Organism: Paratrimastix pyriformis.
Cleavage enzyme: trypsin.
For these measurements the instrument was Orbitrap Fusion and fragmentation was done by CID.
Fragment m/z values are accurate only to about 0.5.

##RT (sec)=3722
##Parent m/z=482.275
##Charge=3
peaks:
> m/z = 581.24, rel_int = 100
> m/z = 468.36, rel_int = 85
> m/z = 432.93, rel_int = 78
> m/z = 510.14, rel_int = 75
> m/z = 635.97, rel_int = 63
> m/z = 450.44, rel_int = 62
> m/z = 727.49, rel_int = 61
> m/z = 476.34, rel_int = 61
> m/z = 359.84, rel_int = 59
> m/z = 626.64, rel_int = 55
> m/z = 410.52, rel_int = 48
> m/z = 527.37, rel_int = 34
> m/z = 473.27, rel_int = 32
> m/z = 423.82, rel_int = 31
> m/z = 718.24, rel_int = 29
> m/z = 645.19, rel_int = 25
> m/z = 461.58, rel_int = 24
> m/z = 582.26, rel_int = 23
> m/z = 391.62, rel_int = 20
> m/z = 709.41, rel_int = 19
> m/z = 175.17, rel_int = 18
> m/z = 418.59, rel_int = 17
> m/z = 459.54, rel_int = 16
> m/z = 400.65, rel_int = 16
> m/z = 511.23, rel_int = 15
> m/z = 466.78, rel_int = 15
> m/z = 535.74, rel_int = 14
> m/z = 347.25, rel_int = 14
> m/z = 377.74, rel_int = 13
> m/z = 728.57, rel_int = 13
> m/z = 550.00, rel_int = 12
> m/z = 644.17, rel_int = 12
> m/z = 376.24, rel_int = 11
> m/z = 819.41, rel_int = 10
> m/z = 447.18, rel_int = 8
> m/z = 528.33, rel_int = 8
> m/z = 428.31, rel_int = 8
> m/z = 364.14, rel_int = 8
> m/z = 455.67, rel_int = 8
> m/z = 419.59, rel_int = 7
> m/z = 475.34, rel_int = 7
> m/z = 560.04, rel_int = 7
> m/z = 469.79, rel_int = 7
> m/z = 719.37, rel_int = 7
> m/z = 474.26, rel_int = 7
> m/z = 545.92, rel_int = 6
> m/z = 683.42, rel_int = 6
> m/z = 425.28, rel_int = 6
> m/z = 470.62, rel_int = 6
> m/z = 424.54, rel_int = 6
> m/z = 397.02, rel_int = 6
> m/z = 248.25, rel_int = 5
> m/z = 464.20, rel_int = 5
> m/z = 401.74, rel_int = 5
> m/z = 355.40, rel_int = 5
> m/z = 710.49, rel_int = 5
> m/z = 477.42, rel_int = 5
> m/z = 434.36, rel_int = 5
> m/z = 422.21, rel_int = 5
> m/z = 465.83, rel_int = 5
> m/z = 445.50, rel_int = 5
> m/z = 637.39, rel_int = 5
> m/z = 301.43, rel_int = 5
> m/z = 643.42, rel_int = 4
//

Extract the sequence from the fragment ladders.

In neutral form, the 3+ precursor at m/z 482.275 has a mass of 1443.803 Da.

In the y series, reading runs from the C-terminus and begins at water plus a proton (19.018):
y1 175.17: +156.15 = R
y3 347.25: +172.08 = maybe A + T, or D + G; order not shown
y4 510.14: +162.89 = Y
y5 581.24: +71.10 = A
y6 718.24: +137.00 = H
y7 819.41: +101.17 = T
Remainder from the last y ion to MH+: 625.40 = a gap (residues unknown)

b series from the N-terminal end, starting value H+ (1.007):
b2 428.31: +427.30 = maybe P + T, or V + V, after taking off the terminal +229.16; order not shown
b3 527.37: +99.06 = V
b5 727.49: +200.12 = maybe A + E, or L/I + S, or T + V; order not shown

The complement of y 819.41 lies 99.04 from b 527.37: V

Sequence with mass gaps: <gap 427.30>VVTHAY<gap 172.08>R.

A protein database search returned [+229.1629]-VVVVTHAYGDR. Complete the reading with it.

Gap 427.30 -> [+229.1629]-VV (427.300)
Gap 172.08 -> GD (172.048)
The whole peptide comes to 1443.804 Da, against 1443.803 measured.

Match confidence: very high, 99%
Interpreted peaks: 581.24 [y5]; 468.36 [b7^2]; 432.93 [b6^2]; 510.14 [y4]; 635.97 [b10^2]; 727.49 [b5]; 476.34 [parent-H2O^3]; 359.84 [y6^2]; 410.52 [y7^2]; 527.37 [b3]; 423.82 [b6-H2O^2]; 718.24 [y6]; 582.26 [y5 13C]; 709.41 [b5-H2O]; 175.17 [y1]; 459.54 [b7-H2O^2 or y8^2]; 511.23 [y4 13C]; 347.25 [y3]; 728.57 [b5 13C]; 550.00 [b8^2 or y10-H2O^2]; 819.41 [y7]; 528.33 [b3 13C]; 428.31 [b2]; 719.37 [y6 13C]; 710.49 [b5-H2O 13C]